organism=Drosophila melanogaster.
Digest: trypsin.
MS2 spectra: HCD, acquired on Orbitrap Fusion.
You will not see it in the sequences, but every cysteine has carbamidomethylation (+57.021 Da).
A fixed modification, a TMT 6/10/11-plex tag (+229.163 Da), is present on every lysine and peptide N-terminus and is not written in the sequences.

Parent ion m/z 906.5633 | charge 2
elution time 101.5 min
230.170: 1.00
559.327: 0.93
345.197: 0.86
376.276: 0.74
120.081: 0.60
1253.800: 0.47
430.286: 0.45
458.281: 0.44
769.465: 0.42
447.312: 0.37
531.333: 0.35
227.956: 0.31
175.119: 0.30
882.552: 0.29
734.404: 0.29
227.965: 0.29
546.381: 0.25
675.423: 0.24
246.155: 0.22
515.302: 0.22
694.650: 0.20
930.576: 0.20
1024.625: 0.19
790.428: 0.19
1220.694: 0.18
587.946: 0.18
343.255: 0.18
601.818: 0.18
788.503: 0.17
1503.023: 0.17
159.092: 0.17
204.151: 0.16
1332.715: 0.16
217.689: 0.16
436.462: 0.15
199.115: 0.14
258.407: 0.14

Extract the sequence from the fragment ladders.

Charge 2+ and m/z 906.5633 put the neutral mass of the precursor at 1811.112 Da.

y ions: C-terminus first, starting mass water plus a proton (19.018):
y1 376.276: +357.258 = K(+229.16)
y2 447.312: +71.036 = A
y3 546.381: +99.069 = V
y4 675.423: +129.042 = E
y5 788.503: +113.080 = L/I
y7 930.576: +142.073 = perhaps A + A
y ion 1253.800: +323.224 = a gap of unknown composition
How far from the last y ion to MH+? 558.32 = a gap of unknown composition

Reading from the N-terminal end, the b series starts at a proton (1.007):
b1 345.197: +344.190 = D with the terminal +229.16
b2 458.281: +113.084 = L/I
b3 559.327: +101.046 = T
b5 769.465: +210.138 = possibly L/I + P (order not shown)
b6 882.552: +113.087 = L/I
b8 1024.625: +142.073 = perhaps A + A

Result: DLT<gap 210.138>L<gap 142.073>LEVAK, incomplete where a mass is shown. L = Leu or Ile.

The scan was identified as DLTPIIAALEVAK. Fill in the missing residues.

210.138 Da is PI, whose residues add up to 210.137.
142.073 Da is AA, whose residues add up to 142.074.
Total: 1811.117 Da calculated, 1811.112 Da from the precursor.

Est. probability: 99%
Annotation: whole tag = 230.170; b1 = 345.197; y1 = 376.276; a2 = 430.286; y2 = 447.312; b2 = 458.281; a3 = 531.333; y3 = 546.381; b3 = 559.327; y4 = 675.423; b5 = 769.465; y5 = 788.503; b6 = 882.552; y7 = 930.576; b8 = 1024.625; y10 = 1253.800